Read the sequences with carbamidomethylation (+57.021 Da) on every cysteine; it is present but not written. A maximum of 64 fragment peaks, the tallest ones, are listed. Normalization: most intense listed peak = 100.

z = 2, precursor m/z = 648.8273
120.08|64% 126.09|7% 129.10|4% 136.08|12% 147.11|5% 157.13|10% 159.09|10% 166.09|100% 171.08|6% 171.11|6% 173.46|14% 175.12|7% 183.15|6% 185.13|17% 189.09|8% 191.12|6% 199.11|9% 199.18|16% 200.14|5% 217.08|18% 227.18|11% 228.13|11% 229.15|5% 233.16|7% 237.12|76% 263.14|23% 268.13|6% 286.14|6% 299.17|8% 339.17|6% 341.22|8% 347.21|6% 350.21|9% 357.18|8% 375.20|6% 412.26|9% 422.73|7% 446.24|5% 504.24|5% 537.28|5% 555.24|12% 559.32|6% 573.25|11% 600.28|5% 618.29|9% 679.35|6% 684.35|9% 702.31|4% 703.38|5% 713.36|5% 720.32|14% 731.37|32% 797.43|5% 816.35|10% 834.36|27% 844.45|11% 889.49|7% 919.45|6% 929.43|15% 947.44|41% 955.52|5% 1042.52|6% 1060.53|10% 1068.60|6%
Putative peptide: TDPTSAFGGIIAF
Confidence in the match: 99%
Modified residues: none
Monoisotopic mass: 1295.6398 Da
Mass error: +0.2 ppm
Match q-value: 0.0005
Cleavage: one end was not made by the enzyme
Order taken from the database: T1-D2, P3-A6
Ions assigned:
166.09,y1
237.12,y2
120.08,imm. F
947.44,b10
834.36,b9
217.08,b2
185.13,internal IA
199.18,internal II-CO
929.43,b10-H2O
720.32,b7
555.24,b6-H2O
227.18,internal II
573.25,b6
228.13,internal GGI
157.13,internal IA-CO
1060.53,b11
816.35,b9-H2O
350.21,y3
199.11,internal PT
189.09,a2
341.22,internal GGII
357.18,internal PTSA
1042.52,b11-H2O
919.45,a10
375.20,internal FGGI
286.14,a3
171.11,internal GI
504.24,internal PTSAF
702.31,b7-H2O

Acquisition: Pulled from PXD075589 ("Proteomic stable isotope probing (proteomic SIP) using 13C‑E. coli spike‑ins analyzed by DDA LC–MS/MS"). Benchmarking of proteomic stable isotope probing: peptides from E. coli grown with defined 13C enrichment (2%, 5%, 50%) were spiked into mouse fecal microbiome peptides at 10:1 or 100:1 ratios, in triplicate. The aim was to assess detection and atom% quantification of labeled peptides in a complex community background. Conditions of this sample: organism: mouse gut microbiome with Escherichia coli spike-in; material: feces peptides spiked with E. coli peptides; treatment: 13C-labeled E. coli peptide spike-in; dose: 2 atom% 13C. Digestion enzyme: trypsin. Fragment spectra were generated by HCD and measured on Orbitrap Fusion.